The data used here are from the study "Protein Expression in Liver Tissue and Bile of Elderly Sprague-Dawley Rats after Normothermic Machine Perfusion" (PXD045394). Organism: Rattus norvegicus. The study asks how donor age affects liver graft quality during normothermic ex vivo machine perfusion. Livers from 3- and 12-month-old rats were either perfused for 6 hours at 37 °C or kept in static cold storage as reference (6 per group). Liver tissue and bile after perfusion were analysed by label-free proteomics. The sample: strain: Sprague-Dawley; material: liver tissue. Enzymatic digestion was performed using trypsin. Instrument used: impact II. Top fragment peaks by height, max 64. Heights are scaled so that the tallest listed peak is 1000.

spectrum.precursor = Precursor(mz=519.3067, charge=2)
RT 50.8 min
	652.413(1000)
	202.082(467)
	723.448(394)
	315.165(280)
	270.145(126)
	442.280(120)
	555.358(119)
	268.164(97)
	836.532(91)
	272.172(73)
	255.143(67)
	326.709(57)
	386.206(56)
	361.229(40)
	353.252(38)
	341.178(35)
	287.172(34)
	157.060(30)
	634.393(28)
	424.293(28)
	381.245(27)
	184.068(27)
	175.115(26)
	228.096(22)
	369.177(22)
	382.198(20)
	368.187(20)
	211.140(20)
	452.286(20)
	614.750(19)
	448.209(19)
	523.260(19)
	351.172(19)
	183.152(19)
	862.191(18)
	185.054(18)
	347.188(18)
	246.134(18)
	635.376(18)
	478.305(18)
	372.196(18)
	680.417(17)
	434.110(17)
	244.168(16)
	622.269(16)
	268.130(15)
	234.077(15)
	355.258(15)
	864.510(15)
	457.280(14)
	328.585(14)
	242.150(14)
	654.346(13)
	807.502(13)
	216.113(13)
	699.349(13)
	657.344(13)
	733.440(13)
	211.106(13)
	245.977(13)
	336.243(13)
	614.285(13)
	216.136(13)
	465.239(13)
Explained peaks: 272.172 -> y2, 442.280 -> y4, 555.358 -> y5, 652.413 -> y6, 326.709 -> y6²⁺, 723.448 -> y7, 836.532 -> y8, 202.082 -> b2, 315.165 -> b3, 386.206 -> b4, 255.143 -> y2-NH3, 184.068 -> b2-H2O, 185.054 -> b2-NH3, 368.187 -> b4-H2O, 369.177 -> b4-NH3, 465.239 -> b5-H2O, 287.172 -> a3, 268.164 -> int PLG
ID: SNLAPLGIPR
Estimated confidence: 99%
Mass error: -3.9 ppm; Precursor neutral mass: 1036.599 Da